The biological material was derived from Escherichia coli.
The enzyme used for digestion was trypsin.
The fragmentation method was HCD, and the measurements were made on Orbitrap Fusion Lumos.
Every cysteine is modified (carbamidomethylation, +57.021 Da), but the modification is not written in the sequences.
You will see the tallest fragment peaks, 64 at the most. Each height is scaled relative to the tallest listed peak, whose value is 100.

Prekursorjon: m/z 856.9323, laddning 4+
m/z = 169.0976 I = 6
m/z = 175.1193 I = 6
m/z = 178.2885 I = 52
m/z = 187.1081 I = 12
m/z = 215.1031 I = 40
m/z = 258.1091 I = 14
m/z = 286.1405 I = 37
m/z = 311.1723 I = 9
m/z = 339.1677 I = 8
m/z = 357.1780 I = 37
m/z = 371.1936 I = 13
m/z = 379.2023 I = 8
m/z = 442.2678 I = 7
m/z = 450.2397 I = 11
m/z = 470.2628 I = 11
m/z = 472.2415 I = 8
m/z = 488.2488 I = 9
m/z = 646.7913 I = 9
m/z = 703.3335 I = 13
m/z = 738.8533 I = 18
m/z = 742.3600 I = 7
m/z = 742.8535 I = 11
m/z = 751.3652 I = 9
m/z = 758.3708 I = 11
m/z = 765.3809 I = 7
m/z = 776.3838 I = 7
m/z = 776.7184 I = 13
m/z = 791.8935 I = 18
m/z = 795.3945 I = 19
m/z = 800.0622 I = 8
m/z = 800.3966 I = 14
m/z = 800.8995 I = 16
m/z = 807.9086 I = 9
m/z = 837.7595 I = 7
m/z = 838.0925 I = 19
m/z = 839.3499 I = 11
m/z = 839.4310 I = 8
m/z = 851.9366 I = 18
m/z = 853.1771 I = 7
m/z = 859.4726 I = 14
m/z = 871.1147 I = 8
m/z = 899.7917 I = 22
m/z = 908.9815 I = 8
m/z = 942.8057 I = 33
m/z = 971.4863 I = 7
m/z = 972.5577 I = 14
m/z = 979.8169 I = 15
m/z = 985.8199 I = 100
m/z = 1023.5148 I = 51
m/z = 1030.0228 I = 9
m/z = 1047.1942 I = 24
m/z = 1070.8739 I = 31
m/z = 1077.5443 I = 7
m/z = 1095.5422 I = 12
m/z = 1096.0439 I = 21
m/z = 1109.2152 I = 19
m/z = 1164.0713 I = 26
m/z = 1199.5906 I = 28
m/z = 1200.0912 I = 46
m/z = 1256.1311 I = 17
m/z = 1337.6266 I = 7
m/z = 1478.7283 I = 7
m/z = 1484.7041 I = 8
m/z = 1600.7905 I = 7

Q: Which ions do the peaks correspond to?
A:
ion	m/z
y1	175.1193
y8^2	488.2488
y11^2	646.7913
y12^2	703.3335
y13^2	738.8533
y14^2	795.3945
y15^2	851.9366
y18^2	1030.0228
y19^2	1095.5422
y20^2	1164.0713
y20^3	776.3838
y21^2	1199.5906
y21^3	800.0622
y22^2	1256.1311
y22^3	837.7595
y24^3	899.7917
y25^3	942.8057
y26^3	985.8199
y27^3	1023.5148
y28^3	1047.1942
y29^3	1070.8739
y30^3	1109.2152
b2	215.1031
b3	286.1405
b4	357.1780
b5	470.2628
y6-H2O^2	379.2023
b4-H2O	339.1677
a2	187.1081
a5	442.2678
DAA internal	258.1091
DAAI internal	371.1936
y20^3+i	776.7184
y21^3+i	800.3966
y22^3+i	838.0925
y19^2+i	1096.0439
y21^2+i	1200.0912

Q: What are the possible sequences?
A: VDAAIEESVIAHMNELLIALSDDAELSREDR (confidence 0.99)